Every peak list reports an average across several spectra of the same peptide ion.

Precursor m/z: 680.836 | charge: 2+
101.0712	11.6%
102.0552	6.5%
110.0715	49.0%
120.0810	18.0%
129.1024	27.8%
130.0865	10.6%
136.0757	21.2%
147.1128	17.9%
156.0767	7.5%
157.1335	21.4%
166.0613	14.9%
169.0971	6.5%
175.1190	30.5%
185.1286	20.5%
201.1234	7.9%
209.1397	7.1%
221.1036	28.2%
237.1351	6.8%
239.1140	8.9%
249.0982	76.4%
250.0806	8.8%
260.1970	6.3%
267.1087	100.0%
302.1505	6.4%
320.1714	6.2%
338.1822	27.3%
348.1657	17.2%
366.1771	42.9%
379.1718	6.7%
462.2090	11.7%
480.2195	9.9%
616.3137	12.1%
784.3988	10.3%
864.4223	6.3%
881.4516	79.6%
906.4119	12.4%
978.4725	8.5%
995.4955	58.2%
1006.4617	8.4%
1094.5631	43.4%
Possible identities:
1. EHVNPGFLEYR, near certain
Mods: none | Calculated mass: 1359.6571 Da | Protein: Putrescine aminotransferase (patA, P42588)
Annotated peaks: 102.0552 (a1+), 110.0715 (H immonium), 120.0810 (F immonium), 136.0757 (Y immonium), 175.1190 (y1+), 209.1397 (internal HV-CO), 237.1351 (internal HV), 239.1140 (a2+), 249.0982 (b2-H2O+), 267.1087 (b2+), 302.1505 (internal PGF), 320.1714 (y2-H2O+), 338.1822 (y2+), 348.1657 (b3-H2O+), 366.1771 (b3+), 462.2090 (b4-H2O+), 480.2195 (b4+), 616.3137 (y10++), 784.3988 (y6+), 864.4223 (y7-NH3+), 881.4516 (y7+), 978.4725 (y8-NH3+), 995.4955 (y8+), 1006.4617 (b9-NH3+), 1094.5631 (y9+)

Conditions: Sample: Escherichia coli. Fragmentation type: HCD.